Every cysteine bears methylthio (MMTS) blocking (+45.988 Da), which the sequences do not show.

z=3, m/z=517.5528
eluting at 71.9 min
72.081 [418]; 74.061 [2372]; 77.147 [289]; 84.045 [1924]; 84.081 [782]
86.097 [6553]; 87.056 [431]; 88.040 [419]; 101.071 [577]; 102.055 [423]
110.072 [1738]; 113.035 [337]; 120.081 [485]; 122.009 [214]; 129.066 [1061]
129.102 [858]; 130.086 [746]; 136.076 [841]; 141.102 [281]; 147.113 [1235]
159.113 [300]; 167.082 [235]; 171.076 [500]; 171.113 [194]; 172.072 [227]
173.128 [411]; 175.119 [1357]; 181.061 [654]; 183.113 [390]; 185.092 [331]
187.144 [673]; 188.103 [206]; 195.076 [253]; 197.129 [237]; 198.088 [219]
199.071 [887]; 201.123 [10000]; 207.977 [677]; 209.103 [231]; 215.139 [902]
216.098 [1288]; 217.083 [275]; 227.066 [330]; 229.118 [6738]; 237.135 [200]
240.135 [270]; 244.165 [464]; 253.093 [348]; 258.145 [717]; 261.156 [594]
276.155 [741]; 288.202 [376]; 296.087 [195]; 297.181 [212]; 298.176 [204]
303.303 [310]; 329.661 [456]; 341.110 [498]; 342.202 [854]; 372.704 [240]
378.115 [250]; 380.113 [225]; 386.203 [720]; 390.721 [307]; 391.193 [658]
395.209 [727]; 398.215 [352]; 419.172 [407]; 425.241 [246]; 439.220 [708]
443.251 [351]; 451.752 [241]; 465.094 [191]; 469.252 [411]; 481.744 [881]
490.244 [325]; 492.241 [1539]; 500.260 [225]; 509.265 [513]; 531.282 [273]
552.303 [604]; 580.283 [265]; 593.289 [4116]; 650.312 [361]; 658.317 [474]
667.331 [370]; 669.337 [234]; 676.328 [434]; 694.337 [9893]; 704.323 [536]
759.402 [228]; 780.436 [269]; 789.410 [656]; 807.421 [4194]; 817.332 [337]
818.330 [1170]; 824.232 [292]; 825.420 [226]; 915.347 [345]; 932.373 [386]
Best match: (pyro)-QDNCVHDLQAHNK - almost certain
Modifications: cyclisation to pyroglutamate on the N-terminus
Matched intensity: 25%
Bond coverage: 9 of 12
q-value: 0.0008
Protein: F-box-like/WD repeat-containing protein TBL1XR1 (Tbl1xr1, Q8BHJ5)
Order not fixed by the main ion series: Q1-D2, D7-Q9
Peaks accounted for: 72.081 -> Imm-V | 74.061 -> y_1 2+ | 84.045 -> a_1 | 84.081 -> Imm-K-NH3 | 86.097 -> Imm-L/I | 87.056 -> Imm-N | 88.040 -> Imm-D | 101.071 -> Imm-Q | 110.072 -> Imm-H | 129.102 -> y_1-H2O | 130.086 -> y_1-NH3 | 147.113 -> y_1 | 199.071 -> a_2 | 227.066 -> b_2 | 261.156 -> y_2 | 341.110 -> b_3 | 398.215 -> y_3 | 469.252 -> y_4 | 481.744 -> y_8 2+ | 531.282 -> y_9 2+ | 580.283 -> y_5-NH3 | 824.232 -> b_7-NH3 | 825.420 -> y_7

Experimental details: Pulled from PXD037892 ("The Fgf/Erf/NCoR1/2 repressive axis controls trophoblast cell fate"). The material is from Mus musculus. Conditions of this sample: strain: TSGFP trophoblast stem cell line; material: trophoblast stem cells; genotype: Tbl1x-3xFlag overexpression; treatment: PD0325901; dose: 3 µM; extract: anti-FLAG co-immunoprecipitation of nuclear extract, on-bead digest; method: Q Exactive HF. The digest was prepared with trypsin. Precursor fragmentation: HCD.